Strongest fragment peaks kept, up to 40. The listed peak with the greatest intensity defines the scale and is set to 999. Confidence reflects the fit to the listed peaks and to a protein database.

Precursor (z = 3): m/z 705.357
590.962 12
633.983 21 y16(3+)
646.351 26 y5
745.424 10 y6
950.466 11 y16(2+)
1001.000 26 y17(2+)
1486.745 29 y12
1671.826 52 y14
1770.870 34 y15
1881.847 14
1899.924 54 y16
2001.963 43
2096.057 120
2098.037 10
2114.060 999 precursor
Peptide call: LTEVNAHTEMDKVTEQIR
P(correct): 0.90
Explained intensity: 86%; Backbone bonds with an ion: 7 of 17; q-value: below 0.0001; Measured neutral mass: 2113.049 Da; Stretches of unproven order: N5-A6, H7-K12, T14-R18

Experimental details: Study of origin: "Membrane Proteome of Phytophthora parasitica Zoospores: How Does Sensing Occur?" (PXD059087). In terms of species, the sample is from Phytophthora nicotianae. The sample was digested using trypsin. Which instrument? timsTOF Pro.